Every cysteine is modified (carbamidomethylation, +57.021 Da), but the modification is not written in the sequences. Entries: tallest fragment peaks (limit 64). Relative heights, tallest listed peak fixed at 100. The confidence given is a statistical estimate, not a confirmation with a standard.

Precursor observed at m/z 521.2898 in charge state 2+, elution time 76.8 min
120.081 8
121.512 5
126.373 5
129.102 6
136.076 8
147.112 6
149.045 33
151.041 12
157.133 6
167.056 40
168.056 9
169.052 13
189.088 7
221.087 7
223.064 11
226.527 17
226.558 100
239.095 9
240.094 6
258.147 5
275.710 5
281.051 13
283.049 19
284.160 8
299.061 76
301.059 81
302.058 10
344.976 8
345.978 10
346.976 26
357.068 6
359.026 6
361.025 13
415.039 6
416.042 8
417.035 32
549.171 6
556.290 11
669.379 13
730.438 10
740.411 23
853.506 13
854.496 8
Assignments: 556.290: y4 | 669.379: y5 | 740.411: y6 | 853.506: y7 | 189.088: b2 | 284.160: b3-H2O | 120.081: immonium F
Putative peptide: STLALSFFR, probable
PTMs: none
Formula: C49H76N12O13
Calculated mass: 1040.5655 Da
Precursor error: -0.4 ppm
Explained intensity: 11%
Bonds covered: 4 of 8
Order taken from the database: S1-T2, S6-R9

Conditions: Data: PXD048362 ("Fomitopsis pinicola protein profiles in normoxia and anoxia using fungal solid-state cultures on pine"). Taxon: Fomitopsis pinicola. Cleavage enzyme: trypsin. Instrument of acquisition: Orbitrap Exploris 480.